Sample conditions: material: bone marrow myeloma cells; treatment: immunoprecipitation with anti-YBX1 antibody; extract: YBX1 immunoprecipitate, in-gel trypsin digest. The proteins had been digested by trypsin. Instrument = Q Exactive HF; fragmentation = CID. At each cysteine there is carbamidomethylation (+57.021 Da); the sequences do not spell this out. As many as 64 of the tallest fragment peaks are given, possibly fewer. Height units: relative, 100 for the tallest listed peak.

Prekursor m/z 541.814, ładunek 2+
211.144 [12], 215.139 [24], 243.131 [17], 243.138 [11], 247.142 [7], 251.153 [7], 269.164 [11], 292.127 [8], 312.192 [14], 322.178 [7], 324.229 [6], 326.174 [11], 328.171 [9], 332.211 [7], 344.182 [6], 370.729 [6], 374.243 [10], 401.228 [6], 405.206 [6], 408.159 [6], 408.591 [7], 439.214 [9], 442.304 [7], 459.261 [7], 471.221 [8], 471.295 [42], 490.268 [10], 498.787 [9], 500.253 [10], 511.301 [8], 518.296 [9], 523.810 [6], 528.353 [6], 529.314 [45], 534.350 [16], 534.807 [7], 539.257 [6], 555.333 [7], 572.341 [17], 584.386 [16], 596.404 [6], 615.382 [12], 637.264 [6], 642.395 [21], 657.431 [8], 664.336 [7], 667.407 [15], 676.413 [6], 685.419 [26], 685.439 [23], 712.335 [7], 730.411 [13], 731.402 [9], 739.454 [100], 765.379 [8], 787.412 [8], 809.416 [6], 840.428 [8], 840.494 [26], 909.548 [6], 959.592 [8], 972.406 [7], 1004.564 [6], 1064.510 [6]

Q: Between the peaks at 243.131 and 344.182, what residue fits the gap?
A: The residue mass of threonine (T) is 101.048, which matches the gap of 101.051.

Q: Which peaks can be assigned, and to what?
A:
mz,ion
269.16,y2+ +IH
529.31,y4+ +FL
642.40,y5+ +L
739.45,y6+ +P
840.49,y7+ +T
243.13,b2+ +EI
344.18,b3+ +T
511.30,y4-H2O+
326.17,b3-H2O+
909.55,b8-H2O+
215.14,a2+
312.19,internal ITP
374.24,internal LFL
459.26,internal TPLF
471.30,internal PLFL

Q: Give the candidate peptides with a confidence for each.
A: EITPLFLIH, probability 0.99

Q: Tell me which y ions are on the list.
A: y2, y4, y5, y6 and y7.